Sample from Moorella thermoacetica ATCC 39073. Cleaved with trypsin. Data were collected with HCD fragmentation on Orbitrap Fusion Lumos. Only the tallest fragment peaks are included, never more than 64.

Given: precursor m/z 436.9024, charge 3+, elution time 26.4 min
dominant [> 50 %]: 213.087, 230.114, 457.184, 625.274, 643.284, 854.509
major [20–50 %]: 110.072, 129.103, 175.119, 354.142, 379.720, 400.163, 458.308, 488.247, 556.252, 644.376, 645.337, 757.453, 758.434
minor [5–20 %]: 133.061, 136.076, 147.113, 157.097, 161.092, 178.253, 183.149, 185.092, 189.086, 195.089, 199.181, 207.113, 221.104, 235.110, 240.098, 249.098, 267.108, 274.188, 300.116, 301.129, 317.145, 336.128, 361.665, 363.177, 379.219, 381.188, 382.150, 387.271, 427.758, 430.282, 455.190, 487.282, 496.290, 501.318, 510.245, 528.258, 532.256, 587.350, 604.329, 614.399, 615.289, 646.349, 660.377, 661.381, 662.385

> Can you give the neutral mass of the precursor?
That works out to 1307.685 Da: (m/z − 1.00728) × 3.

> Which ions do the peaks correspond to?
854.509 is y8, 175.119 is y1, 110.072 is immonium H, 644.376 is y6, 458.308 is y4, 354.142 is internal SEH, 757.453 is y7, 274.188 is y2, 387.271 is y3, 336.128 is internal SEH-H2O, 161.092 is a2, 455.190 is b4, 496.290 is y9^2, 604.329 is y11^2, 427.758 is y8^2, 487.282 is y9-H2O^2, 587.350 is y5, 300.116 is b3-H2O, 189.086 is b2

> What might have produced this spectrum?
TSEHPLGEAIVR
ID confidence: near certain, 99%
Other candidates: none in contention

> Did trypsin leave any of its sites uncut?
No missed cleavages.

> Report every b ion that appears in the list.
b2 and b4.